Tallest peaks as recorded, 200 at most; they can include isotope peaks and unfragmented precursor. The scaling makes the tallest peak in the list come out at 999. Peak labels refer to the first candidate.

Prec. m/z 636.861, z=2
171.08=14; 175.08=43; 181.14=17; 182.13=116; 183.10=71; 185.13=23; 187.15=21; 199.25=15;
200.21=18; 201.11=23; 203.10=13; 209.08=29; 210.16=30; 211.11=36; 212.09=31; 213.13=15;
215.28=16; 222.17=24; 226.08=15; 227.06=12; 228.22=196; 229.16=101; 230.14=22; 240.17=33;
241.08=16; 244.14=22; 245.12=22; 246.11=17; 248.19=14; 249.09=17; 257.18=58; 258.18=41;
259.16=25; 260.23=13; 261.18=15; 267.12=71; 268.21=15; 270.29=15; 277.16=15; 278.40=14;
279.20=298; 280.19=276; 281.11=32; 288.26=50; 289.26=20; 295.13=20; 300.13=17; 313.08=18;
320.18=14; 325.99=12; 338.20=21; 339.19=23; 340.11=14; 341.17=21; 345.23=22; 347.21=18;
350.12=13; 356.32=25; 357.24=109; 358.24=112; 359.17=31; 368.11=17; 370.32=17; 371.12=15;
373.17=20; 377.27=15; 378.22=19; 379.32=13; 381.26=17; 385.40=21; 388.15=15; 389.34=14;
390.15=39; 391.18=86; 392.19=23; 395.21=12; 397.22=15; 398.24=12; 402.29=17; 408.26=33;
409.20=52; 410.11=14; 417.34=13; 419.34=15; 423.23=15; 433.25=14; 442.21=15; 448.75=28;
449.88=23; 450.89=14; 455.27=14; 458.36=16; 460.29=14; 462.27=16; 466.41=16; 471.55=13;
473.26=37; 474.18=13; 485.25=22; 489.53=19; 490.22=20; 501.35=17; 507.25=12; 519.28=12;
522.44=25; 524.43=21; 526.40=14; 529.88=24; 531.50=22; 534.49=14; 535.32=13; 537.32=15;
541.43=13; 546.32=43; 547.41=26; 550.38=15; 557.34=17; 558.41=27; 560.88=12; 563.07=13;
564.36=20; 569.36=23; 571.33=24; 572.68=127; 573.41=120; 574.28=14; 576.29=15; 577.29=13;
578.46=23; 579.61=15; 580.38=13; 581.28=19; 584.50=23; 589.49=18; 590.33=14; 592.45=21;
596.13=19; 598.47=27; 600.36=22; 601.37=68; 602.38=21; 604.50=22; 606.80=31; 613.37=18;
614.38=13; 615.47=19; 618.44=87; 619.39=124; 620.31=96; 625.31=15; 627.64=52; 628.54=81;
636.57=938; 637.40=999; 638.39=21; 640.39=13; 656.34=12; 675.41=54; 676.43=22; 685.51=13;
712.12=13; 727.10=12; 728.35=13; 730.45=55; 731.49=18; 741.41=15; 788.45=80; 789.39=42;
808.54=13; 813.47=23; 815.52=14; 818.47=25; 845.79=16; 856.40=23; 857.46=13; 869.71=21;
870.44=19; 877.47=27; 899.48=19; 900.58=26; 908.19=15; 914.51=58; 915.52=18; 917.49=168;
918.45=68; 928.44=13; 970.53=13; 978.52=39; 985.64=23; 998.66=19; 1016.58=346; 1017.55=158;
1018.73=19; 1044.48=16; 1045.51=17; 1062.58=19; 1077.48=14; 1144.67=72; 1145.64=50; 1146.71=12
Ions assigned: y1 (175.08), b2-NH3 (240.17), b2 (257.18), y2 (288.26), b3 (356.32), y3 (417.34), b4 (485.25), y4 (546.32), y9++ (572.68), b5 (598.47), y5 (675.41), y5 13C (676.43), y6 (788.45), y6 13C (789.39), y7 (917.49), y7 13C (918.45), b8 (985.64), y8 (1016.58), y8 13C (1017.55), y9 (1144.67), y9 13C (1145.64)
Shortlist:
1. KKVELEEELR (very high)
Modifications: none | Calculated monoisotopic mass: 1271.7085 Da | Observed mass: 1271.707 Da

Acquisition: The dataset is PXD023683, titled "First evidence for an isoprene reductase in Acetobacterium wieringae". Sample details: organism: enrichment culture (Acetobacterium wieringae and Comamonas sp.); material: cells; medium: H2/bicarbonate minimal medium; treatment: no isoprene; time: 10 days. Proteolysis: trypsin. MS2 spectra: HCD, acquired on Orbitrap Fusion Lumos. Fragment masses are of low resolution, good to about 0.5 m/z.